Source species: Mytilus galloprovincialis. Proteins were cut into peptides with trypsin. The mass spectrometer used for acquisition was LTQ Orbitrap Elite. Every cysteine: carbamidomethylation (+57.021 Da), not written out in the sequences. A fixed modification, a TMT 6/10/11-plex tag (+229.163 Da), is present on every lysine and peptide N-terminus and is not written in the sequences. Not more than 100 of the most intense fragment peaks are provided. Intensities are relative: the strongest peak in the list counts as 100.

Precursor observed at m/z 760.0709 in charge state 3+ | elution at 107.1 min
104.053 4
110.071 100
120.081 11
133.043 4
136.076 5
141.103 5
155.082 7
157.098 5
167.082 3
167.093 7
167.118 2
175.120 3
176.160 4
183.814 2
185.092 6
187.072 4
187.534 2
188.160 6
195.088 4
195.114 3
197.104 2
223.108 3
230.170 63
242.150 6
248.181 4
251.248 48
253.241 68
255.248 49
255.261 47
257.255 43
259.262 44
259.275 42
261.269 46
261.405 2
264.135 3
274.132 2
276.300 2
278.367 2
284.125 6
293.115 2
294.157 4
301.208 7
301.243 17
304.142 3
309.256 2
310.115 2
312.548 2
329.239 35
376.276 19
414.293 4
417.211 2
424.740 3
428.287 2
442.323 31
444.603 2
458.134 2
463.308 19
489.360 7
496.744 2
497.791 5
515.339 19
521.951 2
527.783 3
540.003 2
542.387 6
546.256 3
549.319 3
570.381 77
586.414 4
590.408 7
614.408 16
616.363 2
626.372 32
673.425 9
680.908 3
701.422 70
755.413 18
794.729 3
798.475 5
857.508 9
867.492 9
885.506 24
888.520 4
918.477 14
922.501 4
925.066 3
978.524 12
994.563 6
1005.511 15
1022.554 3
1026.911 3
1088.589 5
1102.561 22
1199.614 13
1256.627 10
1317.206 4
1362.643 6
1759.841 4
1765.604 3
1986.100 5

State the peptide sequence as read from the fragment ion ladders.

The precursor's neutral mass is 2277.191 Da, given m/z 760.0709 and charge 3+.

Start at 19.018 (water plus a proton) and follow the y series from the C-terminus:
y1 376.276: +357.258 = K(+229.16)
y2 463.308: +87.032 = S
y3 626.372: +163.064 = Y
y4 755.413: +129.041 = E
y5 918.477: +163.064 = Y
y6 1005.511: +87.034 = S
y7 1102.561: +97.050 = P
y8 1199.614: +97.053 = P
y9 1256.627: +57.013 = G
Last y ion to MH+: 1021.57 = residues left unassigned

b ions: N-terminus first, starting mass one proton (1.007):
b1 329.239: +328.232 = V with the terminal +229.16
b2 442.323: +113.084 = L/I
b3 570.381: +128.058 = Q
b4 701.422: +131.041 = M
b5 798.475: +97.053 = P
b6 885.506: +87.031 = S

Joining the ladders at b 885.506 and y 1256.627: 137.07 = H

Matched peptide: VIQMPSHGPPSYEYSK. Calculated mass: 2277.187 Da. Note that the steps do not separate L from I.

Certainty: 0.99
Annotated peaks:
- immonium M, 104.053
- immonium H, 110.071
- immonium Y, 136.076
- int GP, 155.082
- int PS-CO, 157.098
- int PS-H2O, 167.082
- int HG-CO, 167.093
- int PP-CO, 167.118
- int PS, 185.092
- int HG, 195.088
- int PP, 195.114
- tag ion, 230.170
- int IQ, 242.150
- int YE, 293.115
- a1, 301.243
- b1, 329.239
- y1, 376.276
- b2, 442.323
- y2, 463.308
- a3, 542.387
- b3, 570.381
- y3, 626.372
- a4, 673.425
- b4, 701.422
- y4, 755.413
- b5, 798.475
- a6, 857.508
- b6-H2O, 867.492
- b6, 885.506
- y5, 918.477
- y6, 1005.511
- y7, 1102.561
- y8, 1199.614
- y9, 1256.627
Likely also present: AITVFCGHPADQCTIK [z=3] - b2 414.293, y2 489.360, b3 515.339, y3 590.408, b4 614.408, b7 978.524